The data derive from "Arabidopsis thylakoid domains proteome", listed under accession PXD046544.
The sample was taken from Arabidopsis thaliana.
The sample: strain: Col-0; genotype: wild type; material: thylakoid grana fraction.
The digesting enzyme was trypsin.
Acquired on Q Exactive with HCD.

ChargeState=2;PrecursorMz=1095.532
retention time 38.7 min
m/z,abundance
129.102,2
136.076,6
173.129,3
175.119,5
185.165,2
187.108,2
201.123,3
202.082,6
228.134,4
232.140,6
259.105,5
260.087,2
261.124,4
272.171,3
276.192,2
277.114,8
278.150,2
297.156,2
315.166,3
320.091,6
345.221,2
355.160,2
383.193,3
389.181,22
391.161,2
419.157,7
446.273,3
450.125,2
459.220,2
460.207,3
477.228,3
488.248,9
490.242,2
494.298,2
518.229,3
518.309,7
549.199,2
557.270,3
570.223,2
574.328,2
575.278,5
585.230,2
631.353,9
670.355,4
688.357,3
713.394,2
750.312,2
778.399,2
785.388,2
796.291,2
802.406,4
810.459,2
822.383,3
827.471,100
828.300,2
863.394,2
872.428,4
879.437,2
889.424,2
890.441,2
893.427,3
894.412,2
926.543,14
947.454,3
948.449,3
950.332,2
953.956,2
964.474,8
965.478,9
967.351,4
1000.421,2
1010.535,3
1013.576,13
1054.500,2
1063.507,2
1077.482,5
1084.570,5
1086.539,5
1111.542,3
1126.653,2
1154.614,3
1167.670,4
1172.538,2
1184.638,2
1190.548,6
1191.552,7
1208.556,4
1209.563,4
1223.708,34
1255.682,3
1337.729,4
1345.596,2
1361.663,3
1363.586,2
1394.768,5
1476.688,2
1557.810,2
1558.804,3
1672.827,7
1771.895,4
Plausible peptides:
1. GM[Oxidation]DVVDM[Dioxidation]GNPLSVPVGGATLGR, probable
Mods: oxidation on M2 and dioxidation on M7; Molecular formula: C90H152N26O33S2; Calculated mass: 2189.0457 Da; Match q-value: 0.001; Source protein: ATP synthase subunit beta, chloroplastic (atpB, P19366); Observed mass: 2189.049 Da; Residues the ladder does not order: G1-D3, P14-V15, G17-A18
Peaks accounted for: 173.129 is internal LS-28; 175.119 is y1; 187.108 is internal SV; 201.123 is internal LS; 232.140 is y2; 320.091 is b3; 345.221 is y3; 355.160 is b4-64; 391.161 is a4; 419.157 is b4; 446.273 is y4; 450.125 is internal DM[Dioxidation]GN; 494.298 is internal PLSVP; 518.229 is b5; 574.328 is y6; 631.353 is y7; 713.394 is y8-17; 796.291 is b7; 810.459 is y9-17; 827.471 is y9; 926.543 is y10; 950.332 is b9-17; 967.351 is b9; 1013.576 is y11; 1086.539 is parent-18^2; 1126.653 is y12; 1223.708 is y13; 1337.729 is y14; 1345.596 is b13-18; 1363.586 is b13; 1394.768 is y15; 1557.810 is y16; 1558.804 is y16 iso1; 1672.827 is y17; 1771.895 is y18